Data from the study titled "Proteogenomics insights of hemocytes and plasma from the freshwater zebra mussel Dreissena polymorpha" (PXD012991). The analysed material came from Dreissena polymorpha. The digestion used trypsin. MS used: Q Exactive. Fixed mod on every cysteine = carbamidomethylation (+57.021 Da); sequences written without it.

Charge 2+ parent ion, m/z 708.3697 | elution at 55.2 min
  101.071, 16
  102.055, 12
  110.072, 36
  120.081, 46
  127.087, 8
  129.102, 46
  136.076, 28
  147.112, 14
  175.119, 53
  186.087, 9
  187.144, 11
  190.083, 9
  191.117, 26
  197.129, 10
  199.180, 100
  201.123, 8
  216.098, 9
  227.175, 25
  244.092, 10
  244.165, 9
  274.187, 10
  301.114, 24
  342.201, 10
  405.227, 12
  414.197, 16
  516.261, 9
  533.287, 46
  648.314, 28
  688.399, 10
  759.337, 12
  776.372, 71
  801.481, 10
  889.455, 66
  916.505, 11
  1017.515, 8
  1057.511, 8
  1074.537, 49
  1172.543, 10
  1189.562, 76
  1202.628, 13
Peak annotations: {"175.119": "y_1+ +R", "274.187": "y_2+ +V", "405.227": "y_3+ +M", "533.287": "y_4+ +Q", "648.314": "y_5+ +D", "776.372": "y_6+ +Q", "889.455": "y_7+ +I", "1017.515": "y_8+ +Q", "1074.537": "y_9+ +G", "1189.562": "y_10+ +D", "227.175": "b_2+ +LL", "342.201": "b_3+ +D", "516.261": "y_4-NH3+", "1057.511": "y_9-NH3+", "1172.543": "y_10-NH3+", "199.180": "a_2+", "186.087": "internal-GQ", "216.098": "internal-QD-CO", "244.092": "internal-QD", "301.114": "internal-DGQ", "414.197": "internal-LDGQ", "101.071": "imm. Q"}
Possible peptides: {"LLDGQIQDQMVR": "99%"}
Modified residues: none | Elemental formula: C59H102N18O20S | Monoisotopic mass: 1414.7238 Da | Precursor error: +0.7 ppm | Explained intensity: 68% | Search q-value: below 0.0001 | From protein: Tetraspanin (DPMN_165362, A0A9D4EVY7) | Residues: 226-237 | Precursor neutral mass: 1414.725 Da | Stretches of unproven order: none